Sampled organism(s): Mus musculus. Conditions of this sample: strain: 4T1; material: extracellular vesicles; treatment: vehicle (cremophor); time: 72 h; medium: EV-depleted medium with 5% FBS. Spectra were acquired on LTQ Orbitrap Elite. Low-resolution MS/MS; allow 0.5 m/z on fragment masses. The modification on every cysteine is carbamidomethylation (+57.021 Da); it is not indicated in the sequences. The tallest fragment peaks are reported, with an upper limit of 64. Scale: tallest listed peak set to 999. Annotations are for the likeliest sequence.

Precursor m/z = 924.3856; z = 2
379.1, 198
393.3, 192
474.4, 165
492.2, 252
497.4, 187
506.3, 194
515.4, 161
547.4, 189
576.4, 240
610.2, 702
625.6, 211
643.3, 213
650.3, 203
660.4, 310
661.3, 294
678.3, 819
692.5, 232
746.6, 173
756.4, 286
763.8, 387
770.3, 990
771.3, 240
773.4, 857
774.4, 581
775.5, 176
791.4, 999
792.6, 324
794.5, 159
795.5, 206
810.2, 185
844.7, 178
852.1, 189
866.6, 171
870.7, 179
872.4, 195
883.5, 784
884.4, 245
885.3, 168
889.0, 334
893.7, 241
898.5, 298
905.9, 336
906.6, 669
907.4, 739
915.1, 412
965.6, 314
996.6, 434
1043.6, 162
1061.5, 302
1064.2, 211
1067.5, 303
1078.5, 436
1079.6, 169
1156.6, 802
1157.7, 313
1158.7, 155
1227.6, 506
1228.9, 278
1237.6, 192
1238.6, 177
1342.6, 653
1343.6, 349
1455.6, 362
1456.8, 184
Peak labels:
* 770.3 = y6
* 1156.6 = y9
* 883.5 = y7
* 610.2 = y5
* 1342.6 = y11
* 1227.6 = y10
* 1078.5 = b9
* 996.6 = y8
* 915.1 = p-H2O++
* 1455.6 = y12
* 1343.6 = y11 isotope
* 965.6 = b8
* 1157.7 = y9 isotope
* 884.4 = y7 isotope
* 771.3 = y6 isotope
* 692.5 = b6
* 506.3 = b4
* 393.3 = b3
* 810.2 = y13++
* 1079.6 = b9 isotope
Putative IDs:
* DNYLDACILCSTCDK: 0.99
Mods: only the fixed ones; Monoisotopic mass: 1846.7536 Da; Bond coverage: 9 of 14; Precursor neutral mass: 1846.757 Da; Order taken from the database: D1-N2, S11-K15